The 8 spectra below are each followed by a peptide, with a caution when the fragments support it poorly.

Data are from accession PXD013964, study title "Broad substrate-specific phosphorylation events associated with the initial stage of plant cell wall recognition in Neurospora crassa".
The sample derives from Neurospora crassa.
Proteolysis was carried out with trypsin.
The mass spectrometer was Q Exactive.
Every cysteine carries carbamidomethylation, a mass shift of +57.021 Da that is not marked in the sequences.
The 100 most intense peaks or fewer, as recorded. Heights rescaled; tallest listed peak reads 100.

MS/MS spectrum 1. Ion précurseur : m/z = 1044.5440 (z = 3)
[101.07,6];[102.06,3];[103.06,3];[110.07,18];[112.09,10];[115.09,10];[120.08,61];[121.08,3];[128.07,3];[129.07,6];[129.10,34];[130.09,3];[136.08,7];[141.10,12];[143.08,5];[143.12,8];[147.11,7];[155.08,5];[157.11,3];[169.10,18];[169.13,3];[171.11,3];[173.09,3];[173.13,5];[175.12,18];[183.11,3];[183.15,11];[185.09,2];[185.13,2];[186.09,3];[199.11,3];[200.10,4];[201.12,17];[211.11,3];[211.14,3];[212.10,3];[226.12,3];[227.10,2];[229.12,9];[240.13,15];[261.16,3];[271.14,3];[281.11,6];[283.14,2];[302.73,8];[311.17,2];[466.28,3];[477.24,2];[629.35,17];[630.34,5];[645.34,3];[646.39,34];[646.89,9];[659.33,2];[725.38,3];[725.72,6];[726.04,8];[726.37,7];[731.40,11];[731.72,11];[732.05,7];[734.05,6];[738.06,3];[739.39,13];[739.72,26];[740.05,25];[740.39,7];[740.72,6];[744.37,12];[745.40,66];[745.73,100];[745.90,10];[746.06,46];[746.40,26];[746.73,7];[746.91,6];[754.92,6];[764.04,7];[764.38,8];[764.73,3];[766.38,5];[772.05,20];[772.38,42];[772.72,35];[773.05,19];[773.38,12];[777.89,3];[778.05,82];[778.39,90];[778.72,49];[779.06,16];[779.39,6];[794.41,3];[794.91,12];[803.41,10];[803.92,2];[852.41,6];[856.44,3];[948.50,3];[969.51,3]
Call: not identified
Precursor neutral mass: 3130.610 Da

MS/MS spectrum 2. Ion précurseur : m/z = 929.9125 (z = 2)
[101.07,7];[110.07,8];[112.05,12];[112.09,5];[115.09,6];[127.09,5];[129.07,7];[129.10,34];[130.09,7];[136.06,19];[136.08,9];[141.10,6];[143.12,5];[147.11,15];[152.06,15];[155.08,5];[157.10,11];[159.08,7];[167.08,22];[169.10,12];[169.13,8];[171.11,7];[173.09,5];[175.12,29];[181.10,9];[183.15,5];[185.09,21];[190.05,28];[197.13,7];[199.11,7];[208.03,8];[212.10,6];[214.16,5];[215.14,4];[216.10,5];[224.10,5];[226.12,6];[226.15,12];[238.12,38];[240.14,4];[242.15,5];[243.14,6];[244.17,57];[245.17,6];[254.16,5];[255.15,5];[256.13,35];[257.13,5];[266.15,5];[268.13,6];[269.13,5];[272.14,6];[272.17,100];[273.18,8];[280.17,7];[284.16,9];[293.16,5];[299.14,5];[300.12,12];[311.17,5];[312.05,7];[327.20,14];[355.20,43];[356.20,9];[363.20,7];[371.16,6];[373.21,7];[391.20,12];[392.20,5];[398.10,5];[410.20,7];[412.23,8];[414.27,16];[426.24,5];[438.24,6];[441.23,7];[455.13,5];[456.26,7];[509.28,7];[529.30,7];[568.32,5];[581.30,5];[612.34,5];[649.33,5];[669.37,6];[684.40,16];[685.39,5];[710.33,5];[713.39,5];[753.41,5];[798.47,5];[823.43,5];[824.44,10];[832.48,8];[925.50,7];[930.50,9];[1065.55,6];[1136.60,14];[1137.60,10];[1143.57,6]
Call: no peptide assigned
Precursor neutral mass: 1857.810 Da

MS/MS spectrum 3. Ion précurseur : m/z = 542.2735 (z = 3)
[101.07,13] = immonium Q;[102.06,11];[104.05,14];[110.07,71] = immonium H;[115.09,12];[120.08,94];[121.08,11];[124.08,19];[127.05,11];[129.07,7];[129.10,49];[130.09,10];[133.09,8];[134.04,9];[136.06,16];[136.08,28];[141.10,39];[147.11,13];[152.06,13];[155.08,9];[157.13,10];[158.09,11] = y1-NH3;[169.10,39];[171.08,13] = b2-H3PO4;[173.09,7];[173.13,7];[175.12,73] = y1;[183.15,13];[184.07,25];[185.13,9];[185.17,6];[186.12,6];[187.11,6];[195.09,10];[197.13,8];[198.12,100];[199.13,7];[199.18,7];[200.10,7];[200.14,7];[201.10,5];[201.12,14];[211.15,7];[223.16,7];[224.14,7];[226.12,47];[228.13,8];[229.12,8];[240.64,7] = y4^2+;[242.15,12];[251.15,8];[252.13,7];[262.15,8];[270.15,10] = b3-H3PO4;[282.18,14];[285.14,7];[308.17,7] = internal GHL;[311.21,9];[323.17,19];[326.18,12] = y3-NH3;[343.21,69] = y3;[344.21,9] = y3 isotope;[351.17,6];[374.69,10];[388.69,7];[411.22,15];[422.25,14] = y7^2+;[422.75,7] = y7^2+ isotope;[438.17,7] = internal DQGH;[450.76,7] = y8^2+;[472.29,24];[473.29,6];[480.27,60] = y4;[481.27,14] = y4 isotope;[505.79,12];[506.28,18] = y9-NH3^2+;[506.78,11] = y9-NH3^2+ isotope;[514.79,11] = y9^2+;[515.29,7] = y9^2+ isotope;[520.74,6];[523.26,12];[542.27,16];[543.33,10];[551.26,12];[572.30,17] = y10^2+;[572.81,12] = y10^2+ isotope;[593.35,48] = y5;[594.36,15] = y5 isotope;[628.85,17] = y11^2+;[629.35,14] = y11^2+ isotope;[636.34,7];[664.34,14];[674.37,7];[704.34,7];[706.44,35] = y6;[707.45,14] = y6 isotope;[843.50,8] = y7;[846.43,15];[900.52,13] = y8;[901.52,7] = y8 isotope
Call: TS(+79.97)VLDQGHLIHPAR with an M+1 precursor
Reliability: 0.90
Runners-up: none
Cleavages seen: 10 of 13; Precursor neutral mass: 1623.799 Da (M+1 peak)

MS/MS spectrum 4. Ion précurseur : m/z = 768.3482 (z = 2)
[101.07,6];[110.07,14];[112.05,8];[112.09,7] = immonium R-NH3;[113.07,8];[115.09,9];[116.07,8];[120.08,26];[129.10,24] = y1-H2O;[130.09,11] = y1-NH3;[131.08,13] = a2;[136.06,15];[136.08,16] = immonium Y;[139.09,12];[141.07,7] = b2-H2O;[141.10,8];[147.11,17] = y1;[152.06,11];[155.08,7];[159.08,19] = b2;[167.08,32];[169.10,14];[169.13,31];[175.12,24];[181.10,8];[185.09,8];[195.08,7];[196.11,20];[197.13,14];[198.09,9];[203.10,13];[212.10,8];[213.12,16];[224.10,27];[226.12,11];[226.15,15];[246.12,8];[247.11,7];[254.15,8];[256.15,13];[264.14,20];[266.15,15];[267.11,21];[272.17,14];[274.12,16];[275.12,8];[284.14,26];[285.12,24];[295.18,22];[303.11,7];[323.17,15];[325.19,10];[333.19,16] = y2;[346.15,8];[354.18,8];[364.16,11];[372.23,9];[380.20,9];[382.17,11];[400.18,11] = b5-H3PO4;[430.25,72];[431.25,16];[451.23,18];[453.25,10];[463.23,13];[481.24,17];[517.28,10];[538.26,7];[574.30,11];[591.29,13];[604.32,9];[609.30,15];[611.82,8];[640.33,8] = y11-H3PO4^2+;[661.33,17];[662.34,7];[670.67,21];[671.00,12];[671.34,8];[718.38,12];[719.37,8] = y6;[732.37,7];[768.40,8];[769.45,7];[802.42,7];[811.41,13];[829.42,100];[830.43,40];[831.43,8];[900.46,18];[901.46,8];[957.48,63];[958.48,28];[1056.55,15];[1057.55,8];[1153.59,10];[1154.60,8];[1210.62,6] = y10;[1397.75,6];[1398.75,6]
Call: TGS(+79.97)ATRYLTDGWK
Reliability: 0.60
Runners-up: TGSAT(+79.97)RYLTDGWK (0.15); none of these (0.25)
The site of the modification is ambiguous.
Precursor neutral mass: 1534.682 Da

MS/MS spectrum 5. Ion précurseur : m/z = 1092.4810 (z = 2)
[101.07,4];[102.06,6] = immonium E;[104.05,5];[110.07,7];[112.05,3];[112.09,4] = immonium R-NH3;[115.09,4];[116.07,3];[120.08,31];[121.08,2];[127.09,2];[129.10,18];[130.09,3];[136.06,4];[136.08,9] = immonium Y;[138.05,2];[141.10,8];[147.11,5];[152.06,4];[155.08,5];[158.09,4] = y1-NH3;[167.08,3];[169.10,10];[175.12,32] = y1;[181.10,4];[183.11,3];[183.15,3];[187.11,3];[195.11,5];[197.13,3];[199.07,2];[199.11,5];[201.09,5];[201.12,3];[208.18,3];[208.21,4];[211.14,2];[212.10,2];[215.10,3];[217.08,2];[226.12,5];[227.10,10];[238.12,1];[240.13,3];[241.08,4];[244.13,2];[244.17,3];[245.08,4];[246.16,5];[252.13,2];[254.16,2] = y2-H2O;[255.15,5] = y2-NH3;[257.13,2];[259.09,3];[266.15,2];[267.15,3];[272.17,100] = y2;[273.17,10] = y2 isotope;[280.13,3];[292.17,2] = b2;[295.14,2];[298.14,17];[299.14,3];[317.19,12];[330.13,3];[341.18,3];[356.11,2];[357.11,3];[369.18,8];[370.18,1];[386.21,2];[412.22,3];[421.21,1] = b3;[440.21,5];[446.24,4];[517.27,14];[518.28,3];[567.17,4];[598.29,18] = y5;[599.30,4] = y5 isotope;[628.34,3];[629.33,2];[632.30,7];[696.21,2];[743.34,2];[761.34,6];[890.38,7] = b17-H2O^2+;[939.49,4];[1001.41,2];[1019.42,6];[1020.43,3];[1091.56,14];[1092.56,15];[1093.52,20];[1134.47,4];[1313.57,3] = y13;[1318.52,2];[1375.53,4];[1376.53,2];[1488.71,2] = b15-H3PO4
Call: YKES(+79.97)LGLGGGNDLSDPNDPR
Reliability: 0.60
Runners-up: YKESLGLGGGNDLS(+79.97)DPNDPR (0.10); none of these (0.30)
The site of the modification is ambiguous.
Precursor neutral mass: 2182.947 Da

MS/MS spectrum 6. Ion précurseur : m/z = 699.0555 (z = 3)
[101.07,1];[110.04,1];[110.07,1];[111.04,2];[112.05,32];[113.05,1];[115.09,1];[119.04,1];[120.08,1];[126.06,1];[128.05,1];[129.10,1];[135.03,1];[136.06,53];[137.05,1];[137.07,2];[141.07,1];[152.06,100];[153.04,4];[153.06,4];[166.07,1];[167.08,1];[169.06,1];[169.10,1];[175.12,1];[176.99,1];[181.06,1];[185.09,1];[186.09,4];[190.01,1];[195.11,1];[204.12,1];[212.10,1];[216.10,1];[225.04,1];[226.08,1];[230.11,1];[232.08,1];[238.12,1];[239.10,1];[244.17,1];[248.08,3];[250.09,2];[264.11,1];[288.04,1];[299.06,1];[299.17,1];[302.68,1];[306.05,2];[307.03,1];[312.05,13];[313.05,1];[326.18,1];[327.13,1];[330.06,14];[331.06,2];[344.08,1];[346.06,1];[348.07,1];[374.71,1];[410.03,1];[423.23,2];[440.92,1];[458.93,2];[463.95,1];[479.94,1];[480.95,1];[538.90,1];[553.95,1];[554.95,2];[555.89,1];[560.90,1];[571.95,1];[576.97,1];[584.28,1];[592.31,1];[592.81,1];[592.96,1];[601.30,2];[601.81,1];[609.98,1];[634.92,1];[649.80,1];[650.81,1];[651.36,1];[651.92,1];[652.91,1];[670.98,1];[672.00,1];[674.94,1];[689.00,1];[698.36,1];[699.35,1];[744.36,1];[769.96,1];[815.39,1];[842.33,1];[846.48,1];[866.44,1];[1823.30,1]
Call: not identified
Precursor neutral mass: 2094.145 Da

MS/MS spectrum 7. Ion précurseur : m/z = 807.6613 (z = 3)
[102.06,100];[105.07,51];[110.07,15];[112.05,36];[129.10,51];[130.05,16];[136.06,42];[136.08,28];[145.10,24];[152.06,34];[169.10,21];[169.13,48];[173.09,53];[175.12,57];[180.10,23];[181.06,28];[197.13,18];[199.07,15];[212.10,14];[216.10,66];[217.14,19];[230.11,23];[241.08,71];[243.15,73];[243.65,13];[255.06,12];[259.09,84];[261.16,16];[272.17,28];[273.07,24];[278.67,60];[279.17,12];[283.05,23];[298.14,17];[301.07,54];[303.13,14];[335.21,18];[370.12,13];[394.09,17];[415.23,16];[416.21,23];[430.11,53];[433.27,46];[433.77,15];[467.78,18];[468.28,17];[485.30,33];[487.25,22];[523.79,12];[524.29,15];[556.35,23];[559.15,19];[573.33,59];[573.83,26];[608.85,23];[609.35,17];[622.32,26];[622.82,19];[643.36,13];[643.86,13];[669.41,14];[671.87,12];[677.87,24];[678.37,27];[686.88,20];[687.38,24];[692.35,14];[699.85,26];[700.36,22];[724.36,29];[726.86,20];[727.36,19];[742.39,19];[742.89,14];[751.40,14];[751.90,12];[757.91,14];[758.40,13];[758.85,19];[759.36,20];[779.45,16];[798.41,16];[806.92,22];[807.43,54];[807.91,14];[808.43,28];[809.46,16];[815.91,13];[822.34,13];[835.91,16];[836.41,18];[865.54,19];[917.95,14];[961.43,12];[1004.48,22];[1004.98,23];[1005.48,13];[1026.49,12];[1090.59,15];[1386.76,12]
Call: unidentified
Precursor neutral mass: 2419.962 Da

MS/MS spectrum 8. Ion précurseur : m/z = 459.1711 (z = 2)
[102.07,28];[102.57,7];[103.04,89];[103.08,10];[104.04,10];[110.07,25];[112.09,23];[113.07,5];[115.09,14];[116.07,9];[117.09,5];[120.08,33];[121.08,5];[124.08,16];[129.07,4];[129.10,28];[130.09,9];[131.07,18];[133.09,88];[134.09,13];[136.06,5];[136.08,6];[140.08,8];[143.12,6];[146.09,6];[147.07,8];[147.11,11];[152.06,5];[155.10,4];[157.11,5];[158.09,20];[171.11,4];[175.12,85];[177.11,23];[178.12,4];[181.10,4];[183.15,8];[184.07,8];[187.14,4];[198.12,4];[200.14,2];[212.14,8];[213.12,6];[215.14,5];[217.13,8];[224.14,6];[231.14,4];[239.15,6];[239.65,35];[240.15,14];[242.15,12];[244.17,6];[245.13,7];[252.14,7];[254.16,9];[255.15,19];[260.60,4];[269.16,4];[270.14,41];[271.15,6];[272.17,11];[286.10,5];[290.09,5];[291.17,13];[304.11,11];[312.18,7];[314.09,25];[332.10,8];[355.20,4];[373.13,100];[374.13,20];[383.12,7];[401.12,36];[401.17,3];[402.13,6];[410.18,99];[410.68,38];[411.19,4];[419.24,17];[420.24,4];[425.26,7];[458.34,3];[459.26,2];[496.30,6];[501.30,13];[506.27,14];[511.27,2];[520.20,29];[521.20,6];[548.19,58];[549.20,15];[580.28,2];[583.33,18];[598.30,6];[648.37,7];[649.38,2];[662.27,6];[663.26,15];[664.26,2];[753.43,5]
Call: no reliable match
Precursor neutral mass: 916.328 Da